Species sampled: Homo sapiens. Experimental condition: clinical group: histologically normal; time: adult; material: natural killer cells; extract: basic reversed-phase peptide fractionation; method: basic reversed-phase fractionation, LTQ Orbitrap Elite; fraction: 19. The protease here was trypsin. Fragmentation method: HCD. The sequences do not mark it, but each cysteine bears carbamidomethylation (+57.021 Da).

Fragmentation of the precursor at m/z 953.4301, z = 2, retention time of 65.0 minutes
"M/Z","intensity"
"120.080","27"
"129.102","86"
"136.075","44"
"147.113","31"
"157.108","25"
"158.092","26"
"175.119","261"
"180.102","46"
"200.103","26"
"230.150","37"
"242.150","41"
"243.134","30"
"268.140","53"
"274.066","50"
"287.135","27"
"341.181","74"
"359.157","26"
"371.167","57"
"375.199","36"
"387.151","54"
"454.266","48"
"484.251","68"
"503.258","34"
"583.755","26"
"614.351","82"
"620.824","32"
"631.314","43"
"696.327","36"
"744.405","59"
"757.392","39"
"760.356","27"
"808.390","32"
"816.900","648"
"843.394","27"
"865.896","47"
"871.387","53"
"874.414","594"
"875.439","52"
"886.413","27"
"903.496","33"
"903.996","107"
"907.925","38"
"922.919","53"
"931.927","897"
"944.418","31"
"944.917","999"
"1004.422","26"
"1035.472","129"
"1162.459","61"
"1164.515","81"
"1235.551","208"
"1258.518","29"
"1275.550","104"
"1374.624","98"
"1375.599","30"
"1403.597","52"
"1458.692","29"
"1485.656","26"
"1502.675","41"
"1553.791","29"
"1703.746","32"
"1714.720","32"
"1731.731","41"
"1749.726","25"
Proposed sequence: (+43.01)-DDIQRAECMLQQAER - firm, 99%
Modifications: carbamylation on the N-terminus
Molecular formula: C74H124N26O29S2
Theoretical neutral mass: 1904.8469 Da
Error: -0.7 ppm
Matched intensity: 67%
Bond coverage: 13 of 14
Protein: Plastin-2 (LCP1, P13796)
Location: 329-343
Taxon: Homo sapiens
Measured neutral mass: 1904.846 Da
Stretches of unproven order: A13-E14
Peak identities: 157.108 -> y1-H2O, 158.092 -> y1-NH3, 175.119 -> y1, 200.103 -> int. QA, 242.150 -> int. IQ, 274.066 -> b2, 287.135 -> y2-NH3, 359.157 -> a3, 375.199 -> y3, 387.151 -> b3, 503.258 -> y4, 631.314 -> y5, 696.327 -> y11^2, 744.405 -> y6, 760.356 -> y12^2, 808.390 -> y13-NH3^2, 816.900 -> y13^2, 843.394 -> a7, 865.896 -> y14-NH3^2, 871.387 -> b7, 874.414 -> y14^2, 875.439 -> y7, 944.418 -> precursor-H2O^2, 944.917 -> precursor-NH3^2, 1035.472 -> y8, 1162.459 -> b9, 1164.515 -> y9, 1235.551 -> y10, 1258.518 -> b10-NH3, 1275.550 -> b10, 1374.624 -> y11-NH3, 1375.599 -> a11, 1403.597 -> b11, 1502.675 -> y12-NH3, 1703.746 -> a14, 1714.720 -> b14-NH3, 1731.731 -> b14